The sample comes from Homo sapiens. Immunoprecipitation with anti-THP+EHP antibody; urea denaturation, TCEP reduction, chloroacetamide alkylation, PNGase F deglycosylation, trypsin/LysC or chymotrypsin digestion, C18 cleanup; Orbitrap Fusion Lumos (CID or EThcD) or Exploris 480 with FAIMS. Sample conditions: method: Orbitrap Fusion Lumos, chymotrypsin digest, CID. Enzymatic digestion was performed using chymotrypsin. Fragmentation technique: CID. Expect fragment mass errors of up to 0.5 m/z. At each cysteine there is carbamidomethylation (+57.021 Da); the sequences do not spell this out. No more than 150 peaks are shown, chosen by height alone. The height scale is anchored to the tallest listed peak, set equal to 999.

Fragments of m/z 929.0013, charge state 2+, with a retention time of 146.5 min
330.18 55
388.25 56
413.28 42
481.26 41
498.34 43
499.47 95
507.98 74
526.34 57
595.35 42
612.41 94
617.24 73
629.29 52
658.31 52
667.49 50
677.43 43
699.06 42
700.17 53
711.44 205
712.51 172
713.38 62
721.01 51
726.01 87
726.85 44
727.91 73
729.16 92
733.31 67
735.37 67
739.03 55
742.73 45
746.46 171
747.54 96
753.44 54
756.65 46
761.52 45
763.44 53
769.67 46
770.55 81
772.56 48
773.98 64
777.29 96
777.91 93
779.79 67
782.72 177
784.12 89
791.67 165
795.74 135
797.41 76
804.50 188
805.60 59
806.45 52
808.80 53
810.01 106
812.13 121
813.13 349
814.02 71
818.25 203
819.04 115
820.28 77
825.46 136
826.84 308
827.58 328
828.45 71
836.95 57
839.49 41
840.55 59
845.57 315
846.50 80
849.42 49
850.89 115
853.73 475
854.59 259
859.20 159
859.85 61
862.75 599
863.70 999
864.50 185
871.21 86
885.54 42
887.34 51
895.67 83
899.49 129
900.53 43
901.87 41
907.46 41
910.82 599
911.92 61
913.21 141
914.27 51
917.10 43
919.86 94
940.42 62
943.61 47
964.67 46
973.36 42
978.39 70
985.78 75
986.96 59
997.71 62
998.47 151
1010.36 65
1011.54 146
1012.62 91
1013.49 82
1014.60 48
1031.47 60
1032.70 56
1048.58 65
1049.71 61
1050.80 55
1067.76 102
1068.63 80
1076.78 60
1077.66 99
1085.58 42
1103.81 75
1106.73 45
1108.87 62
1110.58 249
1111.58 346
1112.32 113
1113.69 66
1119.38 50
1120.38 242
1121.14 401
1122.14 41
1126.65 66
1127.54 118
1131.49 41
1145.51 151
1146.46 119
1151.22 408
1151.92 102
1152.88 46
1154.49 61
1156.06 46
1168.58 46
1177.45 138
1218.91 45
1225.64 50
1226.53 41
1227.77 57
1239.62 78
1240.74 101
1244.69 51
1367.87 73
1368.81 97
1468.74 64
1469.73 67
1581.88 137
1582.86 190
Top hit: ARVTALVNWVQ(+0.98)QTLAAN with an M+1 precursor
How sure: medium
Other candidates: ARVTALVN(+0.98)WVQ(+0.98)QTLAAN [very low]
Deamidation and a 13C precursor both add about 1 Da.
Organism: Bos taurus; Observed mass: 1855.988 Da (M+1 peak)
Interpreted peaks (best match): 388.25 y4, 617.24 y6 +QT, 746.46 y7 +Q(+0.98), 845.57 y8 +V, 1031.47 y9 +W, 1145.51 y10 +N, 1244.69 y11 +V, 499.47 b5, 612.41 b6 +L, 711.44 b7 +V, 825.46 b8 +N, 1011.54 b9 +W, 1110.58 b10 +V, 1239.62 b11 +Q(+0.98), 1367.87 b12 +Q, 1468.74 b13 +T, 1581.88 b14 +L, 791.67 b14^2, 826.84 b15^2 +A, 862.75 b16^2 +A, 1127.54 y10-H2O, 481.26 b5-H2O, 595.35 b6-NH3, 747.54 y7 isotope, 846.50 y8 isotope, 1012.62 b9 isotope, 1146.46 y10 isotope, 1469.73 b13 isotope